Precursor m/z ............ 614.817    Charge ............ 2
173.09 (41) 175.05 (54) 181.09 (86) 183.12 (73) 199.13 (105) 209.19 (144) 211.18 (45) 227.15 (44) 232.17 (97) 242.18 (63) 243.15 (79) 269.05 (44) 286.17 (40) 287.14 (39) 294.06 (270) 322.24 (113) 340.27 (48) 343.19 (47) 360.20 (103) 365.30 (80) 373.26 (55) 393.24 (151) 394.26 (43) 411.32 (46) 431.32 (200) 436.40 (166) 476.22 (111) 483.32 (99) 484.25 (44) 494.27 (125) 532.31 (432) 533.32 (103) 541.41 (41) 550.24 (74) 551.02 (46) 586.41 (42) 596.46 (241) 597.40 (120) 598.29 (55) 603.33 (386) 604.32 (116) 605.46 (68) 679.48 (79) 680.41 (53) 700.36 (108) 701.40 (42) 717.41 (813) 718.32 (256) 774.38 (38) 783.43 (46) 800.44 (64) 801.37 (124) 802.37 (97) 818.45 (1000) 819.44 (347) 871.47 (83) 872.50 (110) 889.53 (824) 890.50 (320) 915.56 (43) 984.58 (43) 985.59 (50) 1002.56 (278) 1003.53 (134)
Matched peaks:
- 175.05: y1+
- 199.13: a2+
- 209.19: b2-H2O+
- 227.15: b2+
- 232.17: y2+
- 322.24: b3-H2O+
- 340.27: b3+
- 343.19: y3-NH3+
- 360.20: y3+
- 393.24: b4-H2O+
- 411.32: b4+
- 431.32: y4+
- 436.40: y9-H2O++
- 494.27: b5-H2O+
- 532.31: y5+
- 533.32: y5+ isotope
- 586.41: y6-NH3+
- 603.33: y6+
- 604.32: y6+ isotope
- 679.48: b7-H2O+
- 700.36: y7-NH3+
- 701.40: y7-NH3+ isotope
- 717.41: y7+
- 718.32: y7+ isotope
- 800.44: y8-H2O+
- 801.37: y8-NH3+
- 818.45: y8+
- 819.44: y8+ isotope
- 871.47: y9-H2O+
- 872.50: y9-NH3+
- 889.53: y9+
- 890.50: y9+ isotope
- 984.58: y10-H2O+
- 985.59: y10-NH3+
- 1002.56: y10+
- 1003.53: y10+ isotope
Leading candidate: EPIATNATAQGR
Estimated probability: 99%
Modified residues: none
Elemental formula: C50H85N17O19
Theoretical neutral mass: 1227.6208 Da
Bonds covered: 10 of 11
Residues whose order the peaks leave open: E1-P2

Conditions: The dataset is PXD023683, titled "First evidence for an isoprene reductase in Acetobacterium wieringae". The protease here was trypsin. Fragmentation was carried out by HCD, with Orbitrap Fusion Lumos as the instrument. Fragment masses are of low resolution, good to about 0.5 m/z.